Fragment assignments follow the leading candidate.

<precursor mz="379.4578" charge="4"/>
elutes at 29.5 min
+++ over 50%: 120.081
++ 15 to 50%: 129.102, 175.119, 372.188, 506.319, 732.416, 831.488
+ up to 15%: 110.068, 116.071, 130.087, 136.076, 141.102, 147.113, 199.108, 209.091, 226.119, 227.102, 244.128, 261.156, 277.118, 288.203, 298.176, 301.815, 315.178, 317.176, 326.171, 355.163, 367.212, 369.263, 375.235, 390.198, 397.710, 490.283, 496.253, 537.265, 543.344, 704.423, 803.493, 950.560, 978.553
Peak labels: y1 = 147.11 | y2 = 261.16 | y3 = 390.20 | y4 = 537.27 | b3 = 369.26 | b4 = 506.32 | b6 = 732.42 | b7 = 831.49 | b8 = 978.55 | y1-H2O = 129.10 | y1-NH3 = 130.09 | y2-NH3 = 244.13 | y3-H2O = 372.19 | y8-H2O++ = 496.25 | a6 = 704.42 | a7 = 803.49 | a8 = 950.56 | PE-CO internal = 199.11 | PE-H2O internal = 209.09 | PE internal = 227.10 | FE internal = 277.12 | PEV internal = 326.17 | imm F = 120.08
Hits:
  VLRHPEVFFENK (confidence 99%)
Modifications: none | Precursor error: -1.4 ppm | Bonds covered: 8 of 11 | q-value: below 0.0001 | Source protein: Piwi domain-containing protein (SMACR_08605, A0A8S8ZP79) | Position in protein: 454-465 | Species: Sordaria macrospora | Precursor neutral mass: 1513.802 Da | Residues whose order the peaks leave open: V1-R3, P5-E6

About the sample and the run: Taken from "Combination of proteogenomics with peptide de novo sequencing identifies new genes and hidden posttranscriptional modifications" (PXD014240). Sample source (organism): Sordaria macrospora. Conditions of this sample: strain: R19027 (wild type); genotype: wild type; genome: PRJNA391581; material: mycelium; time: 7 days; medium: BMM liquid medium; method: trypsin digestion, pH 8. The protease here was trypsin.